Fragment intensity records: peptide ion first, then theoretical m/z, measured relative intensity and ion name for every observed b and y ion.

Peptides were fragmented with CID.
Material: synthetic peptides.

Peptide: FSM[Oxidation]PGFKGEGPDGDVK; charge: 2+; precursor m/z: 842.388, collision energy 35
1302.632 [999] = y13
651.820 [987] = y13 2+
1438.594 [885] = b14
873.395 [668] = y9
1266.546 [655] = b12
687.331 [501] = y7
418.230 [491] = y4
725.338 [476] = y14 2+
997.445 [400] = b9
1001.490 [269] = y10
719.801 [227] = b14 2+
246.181 [223] = y2
769.335 [190] = b15 2+
768.854 [155] = y15 2+
816.373 [123] = y8
683.286 [119] = b6
1205.580 [108] = y12
1537.663 [107] = b15
1148.558 [104] = y11
630.309 [95] = y6
499.226 [92] = b9 2+
382.143 [69] = b3
1054.466 [68] = b10
603.293 [56] = y12 2+
633.777 [51] = b12 2+
868.402 [49] = b8
536.217 [48] = b5
533.257 [45] = y5
501.249 [45] = y10 2+
1151.519 [40] = b11
437.201 [38] = y9 2+
576.263 [36] = b11 2+
662.287 [32] = b13 2+
1323.567 [28] = b13
1536.700 [26] = y15
479.196 [23] = b4
361.208 [16] = y3

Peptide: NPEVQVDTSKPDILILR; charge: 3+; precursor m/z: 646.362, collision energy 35
839.535 [999] = y7
798.970 [755] = y14 2+
749.435 [520] = y13 2+
685.406 [369] = y12 2+
863.491 [303] = y15 2+
578.358 [227] = y10 2+
635.872 [190] = y11 2+
420.271 [80] = y7 2+
627.455 [73] = y5
484.319 [57] = y8 2+
341.146 [56] = b3
514.371 [53] = y4
440.214 [52] = b4
912.017 [43] = y16 2+
742.482 [33] = y6
782.368 [32] = b7
401.287 [30] = y3
568.273 [29] = b5
970.448 [29] = b9
212.103 [28] = b2
667.341 [27] = b6
288.203 [21] = y2
768.899 [17] = b14 2+
883.416 [14] = b8
967.630 [12] = y8
598.301 [10] = b11 2+
1098.543 [7] = b10
1270.737 [7] = y11
1054.662 [7] = y9
655.815 [5] = b12 2+
712.357 [5] = b13 2+
549.775 [4] = b10 2+
314.231 [4] = y5 2+
371.745 [3] = y6 2+
1155.710 [3] = y10
201.147 [3] = y3 2+
257.689 [1] = y4 2+
1310.622 [1] = b12
1369.805 [1] = y12

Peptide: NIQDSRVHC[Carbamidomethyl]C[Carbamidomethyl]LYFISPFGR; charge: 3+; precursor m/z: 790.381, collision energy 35
773.848 [999] = b12 2+
847.382 [641] = b13 2+
778.860 [623] = y12 2+
692.316 [611] = b11 2+
950.480 [607] = b8
823.446 [595] = y7
986.509 [499] = y8
676.378 [478] = y6
903.924 [472] = b14 2+
563.294 [433] = y5
1007.475 [393] = y16 2+
635.774 [319] = b10 2+
714.353 [207] = b6
476.262 [194] = y4
813.421 [149] = b7
947.440 [129] = b15 2+
1099.594 [127] = y9
710.331 [89] = y11 2+
555.759 [82] = b9 2+
906.445 [79] = y14 2+
828.395 [74] = y13 2+
1110.511 [66] = b9
1098.012 [65] = b18 2+
1259.624 [64] = y10
995.967 [63] = b16 2+
1069.501 [60] = b17 2+
630.316 [57] = y10 2+
1419.655 [49] = y11
471.220 [48] = b4
475.744 [47] = b8 2+
493.758 [30] = y8 2+
407.214 [28] = b7 2+
550.300 [27] = y9 2+
356.193 [25] = b3
558.252 [22] = b5
282.150 [11] = y5 2+
1270.542 [10] = b10
412.227 [10] = y7 2+
379.209 [8] = y3
228.134 [6] = b2
1383.626 [5] = b11
1556.714 [4] = y12
1806.841 [4] = b14
1811.883 [1] = y14

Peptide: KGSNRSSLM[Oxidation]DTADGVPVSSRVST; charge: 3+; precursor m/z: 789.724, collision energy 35
768.360 [999] = b15 2+
832.452 [746] = y8
690.315 [196] = b13 2+
769.362 [140] = y15 2+
988.542 [107] = y10
546.759 [77] = b10 2+
636.331 [66] = y6
718.825 [61] = b14 2+
416.730 [50] = y8 2+
1120.035 [40] = y22 2+
1081.037 [37] = b21 2+
1103.569 [35] = y11
1275.654 [30] = y13
717.364 [30] = b7
735.400 [28] = y7
1535.712 [27] = b15
632.801 [25] = b12 2+
931.521 [22] = y9
597.283 [19] = b11 2+
866.420 [19] = b17 2+
1124.553 [17] = b22 2+
1174.606 [15] = y12
1092.510 [14] = b10
830.448 [13] = b8
549.299 [13] = y5
1031.503 [13] = b20 2+
909.936 [12] = b18 2+
1091.524 [12] = y21 2+
543.300 [11] = b5
816.886 [11] = b16 2+
630.332 [10] = b6
489.245 [10] = b9 2+
977.483 [8] = b9
825.904 [7] = y16 2+
638.331 [7] = y13 2+
953.452 [7] = b19 2+
387.199 [6] = b4
869.420 [6] = y17 2+
1048.008 [6] = y20 2+
359.186 [5] = b7 2+
415.728 [5] = b8 2+
1537.716 [5] = y15
466.264 [4] = y9 2+
552.288 [4] = y11 2+
1379.622 [4] = b13
1390.681 [4] = y14
462.267 [3] = y4
1193.558 [3] = b11
1264.595 [3] = b12
273.156 [2] = b3
1436.643 [2] = b14
368.203 [2] = y7 2+
272.154 [1] = b5 2+
275.153 [1] = y5 2+
306.166 [1] = y3
1737.832 [1] = y17

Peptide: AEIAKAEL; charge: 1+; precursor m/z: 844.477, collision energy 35
713.383 [999] = b7
584.340 [805] = b6
513.303 [312] = b5
385.208 [273] = b4
644.398 [184] = y6
460.277 [180] = y4
531.314 [179] = y5
314.171 [145] = b3
332.182 [6] = y3
773.440 [5] = y7
261.145 [1] = y2

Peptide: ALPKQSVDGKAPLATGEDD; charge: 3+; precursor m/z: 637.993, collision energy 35
688.898 [999] = b14 2+
832.454 [747] = b17 2+
739.422 [712] = b15 2+
864.426 [711] = y17 2+
653.380 [405] = b13 2+
536.183 [330] = y5
889.968 [192] = b18 2+
548.311 [190] = b11 2+
607.221 [161] = y6
435.136 [142] = y4
767.933 [130] = b16 2+
537.259 [127] = y11 2+
249.072 [117] = y2
817.357 [114] = y8
888.395 [83] = y9
512.793 [81] = b10 2+
594.773 [80] = y12 2+
596.838 [59] = b12 2+
839.462 [47] = b8
724.435 [47] = b7
538.335 [41] = b5
1188.538 [20] = y12
362.721 [19] = b7 2+
185.128 [18] = b2
378.114 [16] = y3
625.367 [15] = b6
1073.511 [15] = y11
644.307 [13] = y13 2+
896.484 [13] = b9
720.305 [11] = y7
448.745 [7] = b9 2+
751.852 [6] = y15 2+
815.900 [6] = y16 2+
1192.668 [5] = b12
1016.490 [4] = y10
410.276 [3] = b4
1024.579 [3] = b10
282.181 [2] = b3
1095.616 [2] = b11
313.187 [1] = b6 2+
1376.790 [1] = b14